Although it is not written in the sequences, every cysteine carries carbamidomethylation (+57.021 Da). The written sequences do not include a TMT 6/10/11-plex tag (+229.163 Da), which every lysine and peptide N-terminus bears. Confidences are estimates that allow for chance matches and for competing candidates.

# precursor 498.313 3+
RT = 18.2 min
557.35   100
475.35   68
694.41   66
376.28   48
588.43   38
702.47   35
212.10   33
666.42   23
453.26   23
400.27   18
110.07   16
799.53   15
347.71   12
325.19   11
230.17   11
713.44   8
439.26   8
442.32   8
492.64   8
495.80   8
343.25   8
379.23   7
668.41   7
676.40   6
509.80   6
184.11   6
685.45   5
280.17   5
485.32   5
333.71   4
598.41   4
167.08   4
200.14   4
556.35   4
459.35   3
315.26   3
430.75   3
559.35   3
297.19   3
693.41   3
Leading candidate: LVDHPNIVK
Conf.: high
Mods: only the fixed ones; Formula: C63[13C]8H119N15[15N]2O17; Monoisotopic mass: 1491.9179 Da; Bond coverage: 8 of 8; Measured neutral mass: 1491.917 Da
Assigned peaks:
* 376.28 = y1 +K
* 475.35 = y2 +V
* 588.43 = y3 +I
* 702.47 = y4 +N
* 799.53 = y5 +P
* 400.27 = y5^2
* 343.25 = b1 +L
* 442.32 = b2 +V
* 557.35 = b3 +D
* 694.41 = b4 +H
* 347.71 = b4^2
* 453.26 = b6^2 +PN
* 509.80 = b7^2 +I
* 685.45 = y4-17
* 676.40 = b4-18
* 315.26 = a1
* 666.42 = a4
* 492.64 = p-17^3
* 184.11 = internal PN-28
* 212.10 = internal PN
* 325.19 = internal PNI
* 110.07 = immonium H
* 230.17 = cleaved tag

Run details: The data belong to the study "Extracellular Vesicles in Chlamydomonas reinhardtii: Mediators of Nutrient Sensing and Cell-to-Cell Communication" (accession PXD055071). The sample derives from Chlamydomonas reinhardtii. Experimental condition: material: extracellular vesicles from culture medium. Protease: trypsin. How were the spectra acquired? On Orbitrap Fusion, using HCD.